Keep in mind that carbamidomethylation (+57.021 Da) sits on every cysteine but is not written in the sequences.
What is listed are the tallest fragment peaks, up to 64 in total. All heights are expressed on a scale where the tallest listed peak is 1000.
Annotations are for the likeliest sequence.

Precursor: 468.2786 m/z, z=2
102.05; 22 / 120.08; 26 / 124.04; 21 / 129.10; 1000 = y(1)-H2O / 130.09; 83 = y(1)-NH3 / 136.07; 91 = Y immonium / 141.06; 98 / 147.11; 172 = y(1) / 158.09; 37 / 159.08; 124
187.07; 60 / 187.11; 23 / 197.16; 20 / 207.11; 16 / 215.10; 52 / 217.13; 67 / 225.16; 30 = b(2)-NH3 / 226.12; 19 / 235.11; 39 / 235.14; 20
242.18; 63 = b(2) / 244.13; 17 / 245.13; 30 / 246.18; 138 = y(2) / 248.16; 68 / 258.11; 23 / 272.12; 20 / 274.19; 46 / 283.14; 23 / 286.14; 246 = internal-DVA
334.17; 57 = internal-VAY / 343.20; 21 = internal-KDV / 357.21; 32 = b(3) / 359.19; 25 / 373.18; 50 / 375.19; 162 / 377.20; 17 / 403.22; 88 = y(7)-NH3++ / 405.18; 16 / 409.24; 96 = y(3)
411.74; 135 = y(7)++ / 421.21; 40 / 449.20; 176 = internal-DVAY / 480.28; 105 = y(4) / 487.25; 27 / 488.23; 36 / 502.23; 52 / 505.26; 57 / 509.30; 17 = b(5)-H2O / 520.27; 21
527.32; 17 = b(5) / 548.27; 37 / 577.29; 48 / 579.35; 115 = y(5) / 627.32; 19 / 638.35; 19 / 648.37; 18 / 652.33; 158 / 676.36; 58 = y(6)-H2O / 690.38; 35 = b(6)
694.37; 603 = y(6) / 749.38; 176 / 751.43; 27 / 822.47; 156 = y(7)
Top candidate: LKDVAYVK
Assignment confidence: 0.99
Could also be: none in contention
Chemical formula: C44H74N10O12; Mass error: -6.5 ppm; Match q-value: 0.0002; Protein's organism: Flavobacterium johnsoniae; Neutral mass: 934.543 Da; Stretches of unproven order: none

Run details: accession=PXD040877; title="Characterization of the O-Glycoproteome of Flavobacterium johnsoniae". Organism(s): Flavobacterium johnsoniae UW101. The sample: strain: UW101; material: soluble fraction; extract: SDS-PAGE gel bands, trypsin digest. Protein digestion was performed with trypsin. Instrument of acquisition: Orbitrap Fusion Lumos.